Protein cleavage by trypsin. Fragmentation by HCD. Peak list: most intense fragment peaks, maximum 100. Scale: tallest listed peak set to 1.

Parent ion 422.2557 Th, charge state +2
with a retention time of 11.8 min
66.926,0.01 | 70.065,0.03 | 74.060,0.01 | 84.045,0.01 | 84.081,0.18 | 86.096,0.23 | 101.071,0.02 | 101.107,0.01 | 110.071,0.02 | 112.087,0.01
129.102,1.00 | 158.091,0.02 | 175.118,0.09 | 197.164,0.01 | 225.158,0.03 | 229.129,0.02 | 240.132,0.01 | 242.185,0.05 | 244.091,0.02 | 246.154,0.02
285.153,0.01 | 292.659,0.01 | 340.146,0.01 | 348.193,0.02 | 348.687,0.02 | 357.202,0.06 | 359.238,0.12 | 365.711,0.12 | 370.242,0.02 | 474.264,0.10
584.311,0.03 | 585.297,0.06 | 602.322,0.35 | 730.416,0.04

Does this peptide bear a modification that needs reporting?
Nope.

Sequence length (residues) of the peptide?
7 residues.

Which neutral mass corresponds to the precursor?
(m/z − 1.00728) × 2 = 842.497 Da.

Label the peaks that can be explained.
175.118  y1+ +R
246.154  y2+ +A
359.238  y3+ +L
474.264  y4+ +D
602.322  y5+ +Q
730.416  y6+ +K
365.711  y6++
242.185  b2+ +LK
370.242  b3+ +Q
158.091  y1-NH3+
229.129  y2-NH3+
584.311  y5-H2O+
585.297  y5-NH3+
292.659  y5-H2O++
357.202  y6-NH3++
225.158  b2-NH3+
244.091  internal QD
84.045  imm Q-NH3
84.081  imm K-NH3
86.096  imm L/I
101.071  imm Q
101.107  imm K
112.087  imm R-NH3

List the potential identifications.
LKQDLAR
Certainty: 98%

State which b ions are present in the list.
b2 and b3.